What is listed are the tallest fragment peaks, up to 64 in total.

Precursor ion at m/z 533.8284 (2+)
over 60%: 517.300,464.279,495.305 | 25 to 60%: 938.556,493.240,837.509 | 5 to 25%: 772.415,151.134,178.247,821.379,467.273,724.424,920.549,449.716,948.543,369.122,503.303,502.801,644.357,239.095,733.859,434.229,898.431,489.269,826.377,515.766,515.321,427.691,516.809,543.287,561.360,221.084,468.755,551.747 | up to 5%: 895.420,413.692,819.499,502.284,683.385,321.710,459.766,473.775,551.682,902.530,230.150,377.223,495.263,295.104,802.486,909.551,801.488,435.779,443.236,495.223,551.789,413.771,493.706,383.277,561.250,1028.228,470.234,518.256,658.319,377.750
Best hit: KTLYTLVTK, 0.99
Share of listed intensity explained: 19%
Bonds covered: 6 of 8
Source protein: Nucleolar pre-ribosomal-associated protein 1 (URB1, O60287)
Explained peaks:
y8 938.56
y7 837.51
y6 724.42
b8 920.55
b4-NH3 489.27
y5 561.36
b7 819.50
b8-H2O 902.53
b2 230.15
b7-H2O 801.49

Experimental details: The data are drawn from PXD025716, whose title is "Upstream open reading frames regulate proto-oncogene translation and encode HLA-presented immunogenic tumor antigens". Sample species: Homo sapiens. Immunopeptidome study searching for HLA class I ligands derived from upstream open reading frames (uORFs) in malignant and benign tissues to find tumor-associated antigens. This deposit holds only benign CD34-enriched hematopoietic progenitor cells from five donors, each measured in 3 to 5 technical replicate injections. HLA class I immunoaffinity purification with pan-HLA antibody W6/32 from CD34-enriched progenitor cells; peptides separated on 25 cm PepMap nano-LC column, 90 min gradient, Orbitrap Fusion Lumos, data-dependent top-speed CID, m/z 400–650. Sample details: material: CD34-enriched hematopoietic progenitor cells from mobilized blood; clinical group: benign (no hematological malignancy); extract: HLA class I peptides (W6/32 immunoaffinity); method: nano-LC-MS/MS, Orbitrap Fusion Lumos, CID, positive. Digestion protocol: none (no protease). For these spectra the fragmentation method was CID.